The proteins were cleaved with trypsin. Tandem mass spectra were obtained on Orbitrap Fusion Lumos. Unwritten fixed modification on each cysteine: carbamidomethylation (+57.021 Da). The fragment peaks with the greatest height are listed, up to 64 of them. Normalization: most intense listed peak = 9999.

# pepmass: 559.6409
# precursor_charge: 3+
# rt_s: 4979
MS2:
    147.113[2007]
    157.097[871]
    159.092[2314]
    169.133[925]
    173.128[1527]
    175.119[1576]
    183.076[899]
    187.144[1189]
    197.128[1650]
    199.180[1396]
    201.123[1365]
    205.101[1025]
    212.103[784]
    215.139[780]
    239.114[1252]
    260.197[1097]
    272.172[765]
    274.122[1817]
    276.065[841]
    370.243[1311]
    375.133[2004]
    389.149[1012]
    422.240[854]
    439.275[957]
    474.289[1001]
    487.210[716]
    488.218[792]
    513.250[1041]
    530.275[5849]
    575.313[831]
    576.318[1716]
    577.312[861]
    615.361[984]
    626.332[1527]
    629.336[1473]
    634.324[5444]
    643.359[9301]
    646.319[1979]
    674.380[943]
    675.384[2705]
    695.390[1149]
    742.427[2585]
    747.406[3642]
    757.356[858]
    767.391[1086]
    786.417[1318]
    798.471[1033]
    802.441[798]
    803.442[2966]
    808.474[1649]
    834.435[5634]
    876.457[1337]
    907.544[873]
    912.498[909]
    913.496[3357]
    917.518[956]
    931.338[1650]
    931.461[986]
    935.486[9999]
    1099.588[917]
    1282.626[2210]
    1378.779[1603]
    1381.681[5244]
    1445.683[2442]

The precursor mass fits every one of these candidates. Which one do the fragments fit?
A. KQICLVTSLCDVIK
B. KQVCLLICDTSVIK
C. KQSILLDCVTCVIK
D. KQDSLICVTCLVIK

Best fit: A
Matched ions (b and y): 12 for A, 5 for B, 3 for C and 2 for D.

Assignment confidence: secure
Marked peaks: 147.11 (y1+) | 173.13 (internal VT-CO) | 201.12 (internal VT) | 260.20 (y2+) | 274.12 (internal IC) | 276.07 (internal CD) | 370.24 (b3+) | 375.13 (internal CDV) | 389.15 (internal LCD) | 422.24 (b7++) | 474.29 (y4+) | 488.22 (internal LCDV) | 513.25 (b4-NH3+) | 530.28 (b4+) | 615.36 (a5+) | 626.33 (b5-NH3+) | 634.32 (y5+) | 643.36 (b5+) | 742.43 (b6+) | 747.41 (y6+) | 834.44 (y7+) | 912.50 (b8-H2O+) | 935.49 (y8+)